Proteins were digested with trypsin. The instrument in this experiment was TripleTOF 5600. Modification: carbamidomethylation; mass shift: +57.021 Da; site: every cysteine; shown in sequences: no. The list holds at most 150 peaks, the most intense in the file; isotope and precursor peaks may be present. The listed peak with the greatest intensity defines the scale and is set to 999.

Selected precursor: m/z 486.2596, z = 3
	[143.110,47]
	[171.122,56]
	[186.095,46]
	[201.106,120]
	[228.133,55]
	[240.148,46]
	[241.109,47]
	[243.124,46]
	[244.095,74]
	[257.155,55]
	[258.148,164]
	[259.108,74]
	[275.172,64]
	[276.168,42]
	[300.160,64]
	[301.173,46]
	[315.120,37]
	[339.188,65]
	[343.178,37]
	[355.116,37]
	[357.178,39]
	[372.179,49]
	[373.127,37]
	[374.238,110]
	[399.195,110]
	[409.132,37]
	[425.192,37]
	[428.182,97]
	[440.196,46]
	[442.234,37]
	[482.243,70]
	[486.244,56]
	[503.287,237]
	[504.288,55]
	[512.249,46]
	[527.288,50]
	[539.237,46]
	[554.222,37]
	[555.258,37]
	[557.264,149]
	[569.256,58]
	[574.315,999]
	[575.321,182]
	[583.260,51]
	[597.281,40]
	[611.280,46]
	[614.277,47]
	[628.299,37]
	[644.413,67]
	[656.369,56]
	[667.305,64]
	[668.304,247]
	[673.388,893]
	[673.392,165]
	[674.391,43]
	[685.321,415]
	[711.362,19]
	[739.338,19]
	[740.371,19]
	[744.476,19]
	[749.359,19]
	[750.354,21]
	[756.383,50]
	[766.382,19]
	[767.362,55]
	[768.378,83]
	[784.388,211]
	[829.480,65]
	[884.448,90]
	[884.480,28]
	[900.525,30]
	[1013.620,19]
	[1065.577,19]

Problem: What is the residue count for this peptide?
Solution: A total of 14 residues.

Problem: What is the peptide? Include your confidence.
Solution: ANEELAGVVAEVQK [99%]

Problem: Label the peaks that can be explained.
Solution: 275.17 [y2+], 374.24 [y3+], 503.29 [y4+], 574.32 [y5+], 673.39 [y6+], 829.48 [y8+], 900.53 [y9+], 1013.62 [y10+], 557.26 [b5+], 628.30 [b6+], 685.32 [b7+], 784.39 [b8+], 258.15 [y2-NH3+], 656.37 [y6-NH3+], 539.24 [b5-H2O+], 611.28 [b6-NH3+], 667.31 [b7-H2O+], 668.30 [b7-NH3+], 766.38 [b8-H2O+], 767.36 [b8-NH3+], 228.13 [int(VQ)], 244.10 [int(NE)], 300.16 [int(VAE)], 357.18 [int(EVQ)], 372.18 [int(EEL)], 504.29 [y4+ isotope], 575.32 [y5+ isotope], 674.39 [y6+ isotope]

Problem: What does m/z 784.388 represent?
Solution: m/z 784.388 is labelled b8+, which refers to the first 8 residues (ANEELAGV), charge 1+.

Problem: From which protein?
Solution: Arginase-1 (Arg1, Q61176), residues 76 to 89.

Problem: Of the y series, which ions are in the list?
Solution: y2, y3, y4, y5, y6, y8, y9 and y10.

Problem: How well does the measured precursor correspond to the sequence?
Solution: That is an error of 0.0 ppm, since the calculated m/z is 486.2596.